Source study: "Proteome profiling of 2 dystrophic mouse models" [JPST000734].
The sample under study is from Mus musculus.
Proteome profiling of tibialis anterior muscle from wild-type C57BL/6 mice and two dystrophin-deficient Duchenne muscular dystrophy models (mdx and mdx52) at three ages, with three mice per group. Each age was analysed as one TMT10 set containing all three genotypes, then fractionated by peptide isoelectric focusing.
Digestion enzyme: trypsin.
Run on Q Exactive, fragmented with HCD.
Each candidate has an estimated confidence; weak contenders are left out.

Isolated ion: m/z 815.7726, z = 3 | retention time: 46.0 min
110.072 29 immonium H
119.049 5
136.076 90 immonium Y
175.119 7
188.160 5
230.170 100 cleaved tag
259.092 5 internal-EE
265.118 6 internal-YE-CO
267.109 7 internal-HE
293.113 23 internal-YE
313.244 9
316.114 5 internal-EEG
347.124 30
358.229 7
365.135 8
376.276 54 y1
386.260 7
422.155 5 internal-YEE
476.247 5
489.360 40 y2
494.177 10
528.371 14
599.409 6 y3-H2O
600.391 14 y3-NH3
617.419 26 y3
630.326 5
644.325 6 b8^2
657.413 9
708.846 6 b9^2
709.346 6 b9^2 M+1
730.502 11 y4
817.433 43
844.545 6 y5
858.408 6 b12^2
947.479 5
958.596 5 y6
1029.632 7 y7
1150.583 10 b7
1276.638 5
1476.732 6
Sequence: (+229.16)-TYEEGLK(+100.02)HEANNLQLK(+229.16)
Confidence in the match: 85%
Bonds covered: 9 of 15; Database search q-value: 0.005; From protein: Stress-induced-phosphoprotein 1 (Stip1, Q60864); Protein positions: 94-109; Organism: Mus musculus; Order not shown by the fragments: T1-K7